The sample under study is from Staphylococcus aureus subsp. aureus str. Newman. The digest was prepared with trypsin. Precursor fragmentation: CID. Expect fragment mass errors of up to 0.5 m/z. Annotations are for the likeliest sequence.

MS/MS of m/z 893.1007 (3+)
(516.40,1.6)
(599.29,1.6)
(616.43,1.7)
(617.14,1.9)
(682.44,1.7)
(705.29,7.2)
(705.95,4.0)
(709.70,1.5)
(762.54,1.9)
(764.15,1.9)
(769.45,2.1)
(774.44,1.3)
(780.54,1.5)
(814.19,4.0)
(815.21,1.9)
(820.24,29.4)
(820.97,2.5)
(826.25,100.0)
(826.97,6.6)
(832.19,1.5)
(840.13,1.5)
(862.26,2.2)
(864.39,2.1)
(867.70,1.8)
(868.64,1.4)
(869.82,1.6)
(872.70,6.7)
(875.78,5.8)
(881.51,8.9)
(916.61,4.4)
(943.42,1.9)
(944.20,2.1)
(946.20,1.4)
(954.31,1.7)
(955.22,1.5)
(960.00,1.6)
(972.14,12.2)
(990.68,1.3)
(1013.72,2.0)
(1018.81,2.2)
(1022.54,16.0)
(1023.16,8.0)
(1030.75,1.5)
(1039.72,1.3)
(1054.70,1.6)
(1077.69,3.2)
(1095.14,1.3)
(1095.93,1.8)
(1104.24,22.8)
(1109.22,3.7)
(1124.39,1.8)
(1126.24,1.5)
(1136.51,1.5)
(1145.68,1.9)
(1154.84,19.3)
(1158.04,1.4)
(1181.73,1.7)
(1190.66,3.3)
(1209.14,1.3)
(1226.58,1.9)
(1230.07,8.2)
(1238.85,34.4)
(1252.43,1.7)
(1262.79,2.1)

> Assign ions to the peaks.
826.25 [y22+++]; 1238.85 [y22++]; 820.24 [y14++ or y22-H2O+++]; 1104.24 [y19++]; 1154.84 [y20++]; 1022.54 [y18++]; 972.14 [y17++]; 881.51 [b16++]; 1230.07 [y22-NH3++ or y22-H2O++]; 705.29 [y12++]; 916.61 [y8]; 769.45 [y7]; 864.39 [y23+++]

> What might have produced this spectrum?
1. SNPATYTGVFDDIR[+10.0083]DVFAQTNEAK[+8.0142]: 99%

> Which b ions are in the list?
b16.

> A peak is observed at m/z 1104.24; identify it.
For m/z 1104.24, the assignment is y19++: the last 19 residues (YTGVFDDIRDVFAQTNEAK), charge 2+.

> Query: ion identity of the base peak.
The signal at m/z 826.25 is annotated y22+++: the last 22 residues (PATYTGVFDDIRDVFAQTNEAK), charge 3+.